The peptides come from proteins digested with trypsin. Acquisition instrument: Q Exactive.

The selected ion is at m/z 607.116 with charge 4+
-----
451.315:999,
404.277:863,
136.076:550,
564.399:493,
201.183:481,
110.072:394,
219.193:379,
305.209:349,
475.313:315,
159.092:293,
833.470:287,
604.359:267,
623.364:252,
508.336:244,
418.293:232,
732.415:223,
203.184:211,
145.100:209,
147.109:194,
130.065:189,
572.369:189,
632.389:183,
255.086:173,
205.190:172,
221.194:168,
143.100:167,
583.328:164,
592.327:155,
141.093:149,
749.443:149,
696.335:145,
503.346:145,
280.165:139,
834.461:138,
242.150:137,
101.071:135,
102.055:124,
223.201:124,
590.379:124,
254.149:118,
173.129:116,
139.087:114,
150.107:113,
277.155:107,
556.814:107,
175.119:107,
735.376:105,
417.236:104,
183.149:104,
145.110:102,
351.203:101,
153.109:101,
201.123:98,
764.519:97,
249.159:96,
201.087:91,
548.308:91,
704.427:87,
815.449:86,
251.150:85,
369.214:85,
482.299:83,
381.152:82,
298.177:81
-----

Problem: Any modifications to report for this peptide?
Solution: Yes, this peptide carries an iTRAQ 8-plex tag on the N-terminus and an iTRAQ 8-plex tag on K17.

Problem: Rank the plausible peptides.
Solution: [+304.2054]-VAEQTPLSALYLASLIK[+304.2054]
Chance of being right: 99%

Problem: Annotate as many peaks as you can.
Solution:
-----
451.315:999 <y(1)>,
404.277:863 <b(1)>,
136.076:550 <imm Y>,
564.399:493 <y(2)>,
201.183:481 <unassigned>,
110.072:394 <unassigned>,
219.193:379 <unassigned>,
305.209:349 <cleaved tag>,
475.313:315 <b(2)>,
159.092:293 <unassigned>,
833.470:287 <b(5)>,
604.359:267 <b(3)>,
623.364:252 <unassigned>,
508.336:244 <unassigned>,
418.293:232 <unassigned>,
732.415:223 <b(4)>,
203.184:211 <unassigned>,
145.100:209 <unassigned>,
147.109:194 <unassigned>,
130.065:189 <unassigned>,
572.369:189 <unassigned>,
632.389:183 <unassigned>,
255.086:173 <unassigned>,
205.190:172 <unassigned>,
221.194:168 <unassigned>,
143.100:167 <unassigned>,
583.328:164 <unassigned>,
592.327:155 <unassigned>,
141.093:149 <unassigned>,
749.443:149 <unassigned>,
696.335:145 <unassigned>,
503.346:145 <unassigned>,
280.165:139 <int(PLS-H2O)>,
834.461:138 <unassigned>,
242.150:137 <unassigned>,
101.071:135 <imm Q>,
102.055:124 <imm E>,
223.201:124 <unassigned>,
590.379:124 <unassigned>,
254.149:118 <unassigned>,
173.129:116 <unassigned>,
139.087:114 <unassigned>,
150.107:113 <unassigned>,
277.155:107 <unassigned>,
556.814:107 <unassigned>,
175.119:107 <unassigned>,
735.376:105 <unassigned>,
417.236:104 <unassigned>,
183.149:104 <unassigned>,
145.110:102 <unassigned>,
351.203:101 <unassigned>,
153.109:101 <unassigned>,
201.123:98 <unassigned>,
764.519:97 <y(4)>,
249.159:96 <unassigned>,
201.087:91 <unassigned>,
548.308:91 <unassigned>,
704.427:87 <unassigned>,
815.449:86 <b(5)-H2O>,
251.150:85 <unassigned>,
369.214:85 <int(PLSA)>,
482.299:83 <unassigned>,
381.152:82 <unassigned>,
298.177:81 <int(PLS)>
-----

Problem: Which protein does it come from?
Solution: Aldehyde dehydrogenase X, mitochondrial (ALDH1B1, P30837), residues 210 to 226.

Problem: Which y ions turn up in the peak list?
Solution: y1, y2 and y4.